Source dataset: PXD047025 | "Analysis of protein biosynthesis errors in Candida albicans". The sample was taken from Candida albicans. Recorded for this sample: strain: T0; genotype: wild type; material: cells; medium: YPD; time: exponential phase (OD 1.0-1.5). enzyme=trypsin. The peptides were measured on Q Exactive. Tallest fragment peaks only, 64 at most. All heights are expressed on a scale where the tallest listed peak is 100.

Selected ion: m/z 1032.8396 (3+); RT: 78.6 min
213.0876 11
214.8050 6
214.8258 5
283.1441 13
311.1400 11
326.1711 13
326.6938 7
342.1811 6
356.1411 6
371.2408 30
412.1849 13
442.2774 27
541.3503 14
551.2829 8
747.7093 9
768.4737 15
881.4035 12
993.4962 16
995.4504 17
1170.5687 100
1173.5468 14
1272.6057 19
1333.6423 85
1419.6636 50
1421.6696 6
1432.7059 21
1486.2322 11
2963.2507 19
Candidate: YFTPPQDLNTQVLM[Oxidation]VYGDDDNIVAPVR
Est. probability: 0.90
Runners-up: none found
Precursor mass error: +1.9 ppm
Matched intensity: 60%
Backbone bonds with an ion: 9 of 26
Source protein: Serine hydrolase (CAALFM_C307700WA, Q5ADX4)
Protein positions: 187-213
Taxon: Candida albicans
Residues whose order the peaks leave open: Y1-F2, P4-M14, G17-D20, N21-I22, P25-R27
Annotation:
| m/z | ion |
|---|---|
| 371.2408 | y3+ |
| 442.2774 | y4+ |
| 541.3503 | y5+ |
| 768.4737 | y7+ |
| 1170.5687 | y11+ |
| 1333.6423 | y12+ |
| 1432.7059 | y13+ |
| 311.1400 | b2+ |
| 412.1849 | b3+ |
| 283.1441 | a2+ |
| 551.2829 | int. PPQDL |